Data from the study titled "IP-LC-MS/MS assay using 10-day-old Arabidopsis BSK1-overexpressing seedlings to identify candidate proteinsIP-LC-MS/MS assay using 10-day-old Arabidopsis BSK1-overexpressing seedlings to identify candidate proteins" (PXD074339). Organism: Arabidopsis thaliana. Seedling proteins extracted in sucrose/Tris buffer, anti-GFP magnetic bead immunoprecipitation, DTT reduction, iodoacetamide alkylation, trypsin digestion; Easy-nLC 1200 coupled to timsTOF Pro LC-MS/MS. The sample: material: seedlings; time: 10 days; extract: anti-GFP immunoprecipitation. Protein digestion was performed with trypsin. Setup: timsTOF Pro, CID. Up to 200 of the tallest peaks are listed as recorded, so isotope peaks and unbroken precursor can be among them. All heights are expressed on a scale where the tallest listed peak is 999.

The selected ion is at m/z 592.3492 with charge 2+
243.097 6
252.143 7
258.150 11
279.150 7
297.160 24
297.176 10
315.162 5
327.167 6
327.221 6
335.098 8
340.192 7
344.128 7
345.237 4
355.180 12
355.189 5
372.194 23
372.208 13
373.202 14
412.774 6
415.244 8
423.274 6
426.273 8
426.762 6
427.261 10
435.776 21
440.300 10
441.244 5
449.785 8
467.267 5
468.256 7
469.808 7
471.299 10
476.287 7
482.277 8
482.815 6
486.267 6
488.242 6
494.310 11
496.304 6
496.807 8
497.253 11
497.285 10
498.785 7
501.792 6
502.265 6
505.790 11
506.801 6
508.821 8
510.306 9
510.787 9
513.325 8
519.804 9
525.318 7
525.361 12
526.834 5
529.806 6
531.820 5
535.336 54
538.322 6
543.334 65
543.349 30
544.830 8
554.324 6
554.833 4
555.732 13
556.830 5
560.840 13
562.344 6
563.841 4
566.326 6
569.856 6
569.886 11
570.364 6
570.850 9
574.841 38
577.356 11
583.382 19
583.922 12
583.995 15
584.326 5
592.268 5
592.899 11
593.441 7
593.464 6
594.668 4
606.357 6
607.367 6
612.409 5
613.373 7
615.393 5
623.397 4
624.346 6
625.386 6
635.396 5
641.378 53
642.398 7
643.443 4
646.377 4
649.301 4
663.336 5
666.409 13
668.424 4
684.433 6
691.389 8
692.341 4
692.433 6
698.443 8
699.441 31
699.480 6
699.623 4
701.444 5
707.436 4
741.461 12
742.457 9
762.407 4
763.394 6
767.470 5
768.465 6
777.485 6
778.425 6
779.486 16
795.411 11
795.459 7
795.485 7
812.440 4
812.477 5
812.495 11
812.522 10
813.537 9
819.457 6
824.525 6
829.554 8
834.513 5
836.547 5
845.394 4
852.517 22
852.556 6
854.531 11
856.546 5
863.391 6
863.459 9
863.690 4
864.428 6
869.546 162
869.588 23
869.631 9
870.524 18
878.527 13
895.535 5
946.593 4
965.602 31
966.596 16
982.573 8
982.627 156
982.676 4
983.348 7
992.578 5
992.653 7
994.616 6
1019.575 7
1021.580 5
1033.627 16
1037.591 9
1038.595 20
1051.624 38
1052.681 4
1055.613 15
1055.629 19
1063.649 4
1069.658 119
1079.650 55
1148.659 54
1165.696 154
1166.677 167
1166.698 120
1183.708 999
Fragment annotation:
m/z 258.150: SIG internal
m/z 297.160: b3-H2O
m/z 372.194: b4
m/z 426.762: y8-NH3^2+
m/z 467.267: b5-H2O
m/z 468.256: b5-NH3
m/z 482.277: b9-NH3^2+
m/z 496.304: RPGK(cam) internal
m/z 510.306: b10-H2O^2+
m/z 510.787: b10-NH3^2+
m/z 535.336: y10^2+
m/z 543.334: y5
m/z 624.346: b6-NH3
m/z 641.378: b6
m/z 699.441: y6
m/z 778.425: b8-NH3
m/z 795.459: b8
m/z 795.485: y7-NH3
m/z 812.522: y7
m/z 852.517: y8-NH3
m/z 869.546: y8
m/z 965.602: y9-NH3
m/z 982.627: y9
m/z 1019.575: b10-H2O
m/z 1037.591: b10
m/z 1069.658: y10
m/z 1183.708: parent
Proposed sequence: NSIGIRPGK(cam)GK 0.65; NSIGIRPGKGK(cam) 0.05
Precursor neutral mass: 1182.684 Da